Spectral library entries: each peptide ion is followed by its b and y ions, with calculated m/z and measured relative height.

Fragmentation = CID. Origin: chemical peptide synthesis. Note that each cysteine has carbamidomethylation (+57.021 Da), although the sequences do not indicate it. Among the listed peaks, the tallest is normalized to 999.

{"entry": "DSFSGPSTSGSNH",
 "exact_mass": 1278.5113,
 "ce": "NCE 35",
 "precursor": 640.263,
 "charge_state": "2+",
 "data": [[203.07, 20, "b2"], [270.12, 18, "y2"], [345.15, 1, "y7++"], [350.13, 93, "b3"], [357.15, 28, "y3"], [393.67, 38, "y8++"], [414.17, 153, "y4"], [422.18, 31, "y9++"], [437.17, 304, "b4"], [465.70, 116, "y10++"], [494.19, 156, "b5"], [501.21, 312, "y5"], [539.23, 742, "y11++"], [582.75, 48, "y12++"], [591.24, 14, "b6"], [602.25, 135, "y6"], [678.27, 47, "b7"], [689.28, 42, "y7"], [779.32, 104, "b8"], [786.34, 999, "y8"], [843.36, 897, "y9"], [866.35, 74, "b9"], [923.37, 15, "b10"], [930.39, 764, "y10"], [1010.41, 14, "b11"], [1077.46, 36, "y11"], [1124.45, 9, "b12"]]}

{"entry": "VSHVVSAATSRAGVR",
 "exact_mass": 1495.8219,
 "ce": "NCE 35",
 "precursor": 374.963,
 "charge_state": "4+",
 "data": [[162.59, 1, "b3++"], [166.11, 1, "y3++"], [175.12, 24, "y1"], [186.79, 10, "y5+++"], [187.11, 10, "b2"], [201.63, 2, "y4++"], [212.12, 6, "b4++"], [249.48, 27, "y7+++"], [261.66, 178, "b5++"], [273.16, 93, "y8+++"], [274.19, 8, "y2"], [279.68, 9, "y5++"], [296.84, 45, "y9+++"], [305.17, 58, "b6++"], [323.19, 136, "y6++"], [324.17, 56, "b3"], [325.85, 153, "y10+++"], [340.69, 52, "b7++"], [358.87, 33, "y11+++"], [365.87, 235, "b11+++"], [376.21, 1, "b8++"], [389.55, 2, "b12+++"], [391.89, 7, "y12+++"], [402.25, 24, "y4"], [408.55, 2, "b13+++"], [409.24, 776, "y8++"], [423.24, 146, "b4"], [426.73, 9, "b9++"], [437.58, 40, "y13+++"], [444.75, 263, "y9++"], [466.59, 800, "y14+++"], [470.25, 46, "b10++"], [488.27, 999, "y10++"], [522.30, 99, "b5"], [537.80, 41, "y11++"], [548.30, 3, "b11++"], [583.82, 1, "b12++"], [587.34, 19, "y12++"], [609.34, 41, "b6"], [612.33, 2, "b13++"], [645.38, 1, "y6"], [655.87, 1, "y13++"], [680.37, 36, "b7"], [751.41, 6, "b8"], [852.46, 1, "b9"]]}

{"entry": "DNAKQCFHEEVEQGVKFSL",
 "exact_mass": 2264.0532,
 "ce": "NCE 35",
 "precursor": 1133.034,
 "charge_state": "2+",
 "data": [[366.20, 10, "y3"], [429.21, 20, "b4"], [494.30, 256, "y4"], [557.27, 89, "b5"], [565.74, 12, "b9++"], [568.30, 10, "y10++"], [593.37, 41, "y5"], [630.26, 35, "b10++"], [650.39, 123, "y6"], [679.79, 18, "b11++"], [701.35, 32, "y12++"], [717.30, 52, "b6"], [744.31, 44, "b12++"], [778.45, 73, "y7"], [808.34, 41, "b13++"], [836.85, 120, "b14++"], [854.90, 31, "y14++"], [864.37, 118, "b7"], [886.39, 320, "b15++"], [907.49, 180, "y8"], [918.93, 70, "y15++"], [950.44, 265, "b16++"], [1001.43, 470, "b8"], [1006.56, 366, "y9"], [1018.50, 251, "y17++"], [1023.97, 534, "b17++"], [1067.49, 696, "b18++"], [1075.52, 999, "y18++"], [1135.60, 19, "y10"], [1259.51, 232, "b10"], [1264.64, 213, "y11"], [1358.58, 374, "b11"], [1401.70, 266, "y12"], [1487.62, 396, "b12"], [1548.77, 134, "y13"], [1615.68, 280, "b13"], [1672.70, 72, "b14"], [1708.80, 186, "y14"], [1771.77, 383, "b15"], [1836.86, 99, "y15"], [1899.87, 8, "b16"], [1964.95, 10, "y16"]]}